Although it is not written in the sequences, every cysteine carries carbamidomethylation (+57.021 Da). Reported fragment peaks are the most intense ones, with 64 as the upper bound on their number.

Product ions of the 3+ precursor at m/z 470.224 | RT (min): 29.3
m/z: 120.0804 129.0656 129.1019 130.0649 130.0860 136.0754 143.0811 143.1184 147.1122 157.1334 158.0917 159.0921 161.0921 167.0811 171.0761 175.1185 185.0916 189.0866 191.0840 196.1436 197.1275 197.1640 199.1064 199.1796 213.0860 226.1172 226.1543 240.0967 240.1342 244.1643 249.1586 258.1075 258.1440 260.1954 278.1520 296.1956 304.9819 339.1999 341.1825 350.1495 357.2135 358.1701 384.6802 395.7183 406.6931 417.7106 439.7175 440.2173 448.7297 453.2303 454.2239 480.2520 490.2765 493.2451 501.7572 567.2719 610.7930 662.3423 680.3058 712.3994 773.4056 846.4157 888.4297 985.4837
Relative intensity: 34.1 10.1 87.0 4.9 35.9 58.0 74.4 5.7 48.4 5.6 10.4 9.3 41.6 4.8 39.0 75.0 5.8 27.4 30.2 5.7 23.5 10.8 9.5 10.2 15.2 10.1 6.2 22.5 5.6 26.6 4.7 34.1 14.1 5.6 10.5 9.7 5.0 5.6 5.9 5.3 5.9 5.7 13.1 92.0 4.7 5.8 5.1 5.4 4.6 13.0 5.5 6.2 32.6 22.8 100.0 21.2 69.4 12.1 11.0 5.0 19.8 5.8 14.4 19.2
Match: STSMPDSGRPAFR (almost certain, 99%)
PTMs: none; Elemental formula: C58H93N19O20S; Theoretical neutral mass: 1407.6565 Da; Intensity explained: 51%; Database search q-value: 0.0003; Order taken from the database: S1-T2, S7-R9, P10-F12
Peak assignments: immonium F = 120.08; y1-NH3+ = 158.09; a2+ = 161.09; b2-H2O+ = 171.08; y1+ = 175.12; int. PD-CO = 185.09; b2+ = 189.09; int. PD = 213.09; b3-H2O+ = 258.11; y7++ = 395.72; y8++ = 453.23; y4+ = 490.28; y9-NH3++ = 493.25; y9++ = 501.76; y10++ = 567.27; y11++ = 610.79; y7-NH3+ = 773.41; y8-NH3+ = 888.43; y9-NH3+ = 985.48

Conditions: Source organism: Mus musculus. Sample details: material: male germ cells; fraction: fraction 3. Protease: trypsin. The fragmentation method was HCD, and the measurements were made on Q Exactive HF.